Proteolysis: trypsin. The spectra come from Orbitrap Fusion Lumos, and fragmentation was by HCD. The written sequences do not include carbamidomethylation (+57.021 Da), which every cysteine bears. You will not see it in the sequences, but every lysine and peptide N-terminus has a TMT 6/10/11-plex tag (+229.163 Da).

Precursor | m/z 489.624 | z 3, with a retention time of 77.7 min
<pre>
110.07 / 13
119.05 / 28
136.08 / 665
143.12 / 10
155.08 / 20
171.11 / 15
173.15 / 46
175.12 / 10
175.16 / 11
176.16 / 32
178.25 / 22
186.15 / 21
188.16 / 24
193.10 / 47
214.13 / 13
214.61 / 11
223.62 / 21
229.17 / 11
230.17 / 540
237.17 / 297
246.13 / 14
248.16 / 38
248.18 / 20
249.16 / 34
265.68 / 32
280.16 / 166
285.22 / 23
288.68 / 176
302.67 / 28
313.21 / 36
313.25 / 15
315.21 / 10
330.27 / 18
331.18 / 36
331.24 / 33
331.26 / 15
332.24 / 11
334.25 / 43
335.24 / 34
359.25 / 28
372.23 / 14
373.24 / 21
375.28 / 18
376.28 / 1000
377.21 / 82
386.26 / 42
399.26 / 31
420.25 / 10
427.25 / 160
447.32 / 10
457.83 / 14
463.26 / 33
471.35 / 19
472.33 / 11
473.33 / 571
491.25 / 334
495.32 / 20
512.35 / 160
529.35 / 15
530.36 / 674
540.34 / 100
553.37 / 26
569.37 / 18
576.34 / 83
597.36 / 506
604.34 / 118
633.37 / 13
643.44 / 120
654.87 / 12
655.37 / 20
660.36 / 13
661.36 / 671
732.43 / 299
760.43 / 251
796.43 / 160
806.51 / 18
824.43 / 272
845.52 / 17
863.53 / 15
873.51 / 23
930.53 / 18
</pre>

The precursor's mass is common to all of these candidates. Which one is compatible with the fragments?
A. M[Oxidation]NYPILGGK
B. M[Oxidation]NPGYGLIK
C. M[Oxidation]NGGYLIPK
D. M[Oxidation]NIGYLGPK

Answer D: M[Oxidation]NIGYLGPK. For the b and y ions, the match counts are 3 for A, 3 for B, 5 for C and 13 for D.

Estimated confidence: 99%
Labelled peaks: y1 = 376.28 | y2 = 473.33 | y2^2+ = 237.17 | y3 = 530.36 | y3^2+ = 265.68 | y4 = 643.44 | y5 = 806.51 | y6 = 863.53 | b1 = 377.21 | b2 = 491.25 | b3 = 604.34 | b4 = 661.36 | b5 = 824.43 | y1-NH3 = 359.25 | y3-H2O = 512.35 | b2-CH4SO = 427.25 | b3-CH4SO = 540.34 | b4-CH4SO = 597.36 | b5-CH4SO = 760.43 | b6-CH4SO = 873.51 | b7-CH4SO = 930.53 | a2 = 463.26 | a3 = 576.34 | a4 = 633.37 | a5 = 796.43 | internal IG-CO = 143.12 | internal GP = 155.08 | internal IG = 171.11 | Y immonium = 136.08 | cleaved tag = 230.17